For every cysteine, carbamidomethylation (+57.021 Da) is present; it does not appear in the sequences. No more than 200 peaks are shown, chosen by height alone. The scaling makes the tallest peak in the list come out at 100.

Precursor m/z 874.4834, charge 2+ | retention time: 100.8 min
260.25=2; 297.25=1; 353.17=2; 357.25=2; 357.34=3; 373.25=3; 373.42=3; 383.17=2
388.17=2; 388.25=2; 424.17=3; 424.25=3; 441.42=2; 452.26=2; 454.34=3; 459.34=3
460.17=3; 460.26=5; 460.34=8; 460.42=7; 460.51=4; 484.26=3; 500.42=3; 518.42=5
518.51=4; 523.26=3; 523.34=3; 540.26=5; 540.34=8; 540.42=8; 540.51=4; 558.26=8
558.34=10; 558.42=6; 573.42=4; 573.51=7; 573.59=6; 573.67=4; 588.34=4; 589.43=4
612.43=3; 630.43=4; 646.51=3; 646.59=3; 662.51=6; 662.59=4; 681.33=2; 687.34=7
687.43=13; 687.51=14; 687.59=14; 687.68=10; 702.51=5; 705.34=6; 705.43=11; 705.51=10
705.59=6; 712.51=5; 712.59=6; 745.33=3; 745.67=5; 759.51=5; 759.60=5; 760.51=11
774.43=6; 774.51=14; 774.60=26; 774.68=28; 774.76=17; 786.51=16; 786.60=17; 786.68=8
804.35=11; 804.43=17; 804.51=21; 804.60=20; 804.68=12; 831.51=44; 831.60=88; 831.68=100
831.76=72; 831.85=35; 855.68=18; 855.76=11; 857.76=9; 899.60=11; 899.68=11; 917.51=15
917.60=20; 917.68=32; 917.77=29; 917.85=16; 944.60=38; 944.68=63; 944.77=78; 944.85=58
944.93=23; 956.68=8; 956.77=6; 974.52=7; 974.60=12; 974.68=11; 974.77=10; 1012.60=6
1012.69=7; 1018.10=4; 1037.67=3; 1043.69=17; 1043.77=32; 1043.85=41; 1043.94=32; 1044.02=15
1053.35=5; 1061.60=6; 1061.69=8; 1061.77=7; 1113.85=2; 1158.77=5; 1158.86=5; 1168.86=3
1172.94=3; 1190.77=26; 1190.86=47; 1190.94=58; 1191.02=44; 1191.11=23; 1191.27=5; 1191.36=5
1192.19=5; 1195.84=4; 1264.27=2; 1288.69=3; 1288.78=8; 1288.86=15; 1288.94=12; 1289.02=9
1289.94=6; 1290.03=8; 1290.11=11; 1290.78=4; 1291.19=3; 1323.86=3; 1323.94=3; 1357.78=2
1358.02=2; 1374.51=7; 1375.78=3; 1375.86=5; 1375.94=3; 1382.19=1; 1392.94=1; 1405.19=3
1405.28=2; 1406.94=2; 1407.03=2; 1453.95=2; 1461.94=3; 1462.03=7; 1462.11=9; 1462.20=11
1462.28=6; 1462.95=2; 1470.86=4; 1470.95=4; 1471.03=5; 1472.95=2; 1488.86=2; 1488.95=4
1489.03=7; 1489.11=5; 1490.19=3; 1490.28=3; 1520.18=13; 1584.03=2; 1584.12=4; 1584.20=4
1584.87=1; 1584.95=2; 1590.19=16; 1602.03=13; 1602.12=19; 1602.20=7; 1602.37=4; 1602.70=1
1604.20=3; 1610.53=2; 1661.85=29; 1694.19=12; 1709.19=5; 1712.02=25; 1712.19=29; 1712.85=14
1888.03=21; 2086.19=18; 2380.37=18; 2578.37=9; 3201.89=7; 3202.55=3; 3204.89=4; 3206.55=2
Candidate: ASQGDVFVLGSNLSLLK
Probability correct: 90%
Other contenders: none
Matched intensity: 25%
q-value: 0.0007
Observed mass: 1746.952 Da
Explained peaks: 260.25 y2, 373.42 y3, 441.42 b5-H2O, 459.34 b5, 460.34 y4, 540.34 b6-H2O, 558.34 b6, 573.51 y5, 687.68 y6, 705.43 b7, 774.68 y7, 786.60 b8-H2O, 804.51 b8, 831.68 y8, 899.60 b9-H2O, 917.68 b9, 944.77 y9, 956.68 b10-H2O, 974.60 b10, 1043.85 y10, 1061.69 b11, 1158.77 b12-NH3, 1172.94 y11-H2O, 1190.94 y11, 1288.86 b13, 1357.78 b14-H2O, 1375.86 b14, 1405.19 y13, 1462.20 y14, 1471.03 b15-H2O, 1489.03 b15, 1584.12 b16-H2O, 1590.19 y15, 1602.12 b16

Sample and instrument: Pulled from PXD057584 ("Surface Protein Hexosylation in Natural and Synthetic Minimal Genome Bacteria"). Species listed for the study: Mycoplasmoides genitalium G37 and Mycoplasma mycoides subsp. capri str. GM12. Sample conditions: strain: JCVI-Syn3A; material: membrane-enriched cell fraction; genotype: synthetic minimal genome; medium: SP4 medium with 3 mg/mL maltose; time: stationary phase; extract: trypsin/Lys-C digest, C18 cleanup. The proteins had been digested by trypsin. The data come from LTQ Orbitrap Velos Pro. Low-resolution MS/MS; allow 0.5 m/z on fragment masses.